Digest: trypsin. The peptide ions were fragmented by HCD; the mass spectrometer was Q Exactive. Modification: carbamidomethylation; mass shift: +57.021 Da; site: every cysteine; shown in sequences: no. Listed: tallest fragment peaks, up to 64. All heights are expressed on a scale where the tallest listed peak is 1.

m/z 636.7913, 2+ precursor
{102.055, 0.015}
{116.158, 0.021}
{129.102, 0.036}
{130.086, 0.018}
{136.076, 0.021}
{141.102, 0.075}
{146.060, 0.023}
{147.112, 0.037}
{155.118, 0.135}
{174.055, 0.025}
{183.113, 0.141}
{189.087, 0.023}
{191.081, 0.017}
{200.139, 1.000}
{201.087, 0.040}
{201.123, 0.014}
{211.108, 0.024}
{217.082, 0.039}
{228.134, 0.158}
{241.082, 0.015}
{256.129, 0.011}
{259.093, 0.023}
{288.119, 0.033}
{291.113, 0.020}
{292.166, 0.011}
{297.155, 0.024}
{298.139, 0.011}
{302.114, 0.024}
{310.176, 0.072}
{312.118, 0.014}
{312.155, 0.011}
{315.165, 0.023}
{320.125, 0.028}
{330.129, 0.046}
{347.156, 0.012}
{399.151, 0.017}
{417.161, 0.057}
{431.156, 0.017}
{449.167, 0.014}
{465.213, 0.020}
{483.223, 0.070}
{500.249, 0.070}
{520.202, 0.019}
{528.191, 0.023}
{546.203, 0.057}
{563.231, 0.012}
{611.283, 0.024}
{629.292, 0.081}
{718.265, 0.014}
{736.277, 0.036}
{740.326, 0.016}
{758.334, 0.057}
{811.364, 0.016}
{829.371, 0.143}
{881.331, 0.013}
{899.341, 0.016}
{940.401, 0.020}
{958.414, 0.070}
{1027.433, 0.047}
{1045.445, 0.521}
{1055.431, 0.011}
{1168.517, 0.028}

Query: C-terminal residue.
K, that is, lysine.

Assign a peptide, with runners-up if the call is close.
{"NISEAEEW(kyn)YK": 0.90}

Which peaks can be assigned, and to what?
Imm-E (102.06), y1-H2O (129.10), y1-NH3 (130.09), Imm-Y (136.08), y1 (147.11), int IS-H2O (183.11), int SE-CO (189.09), a2 (200.14), int EA (201.09), int IS (201.12), b2-NH3 (211.11), int SE (217.08), b2 (228.13), int EE-H2O (241.08), int EE (259.09), int SEA (288.12), y2-H2O (292.17), b3-H2O (297.16), b3-NH3 (298.14), int EW(kyn)-H2O (302.11), y2 (310.18), int EAE-H2O (312.12), b3 (315.17), int EW(kyn) (320.13), int EAE (330.13), int SEAE (417.16), int EEW(kyn)-H2O (431.16), int EEW(kyn) (449.17), y3-NH3 (483.22), y3 (500.25), int AEEW(kyn) (520.20), y4-H2O (611.28), y4 (629.29), y5-H2O (740.33), y5 (758.33), y6-H2O (811.36), y6 (829.37), y7-H2O (940.40), y7 (958.41), y8-H2O (1027.43), y8 (1045.45)

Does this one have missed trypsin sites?
Zero missed sites.

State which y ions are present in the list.
y1, y2, y3, y4, y5, y6, y7 and y8.

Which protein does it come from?
Desmin (DES, P17661), residues 288 to 297.

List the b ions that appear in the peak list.
b2 and b3.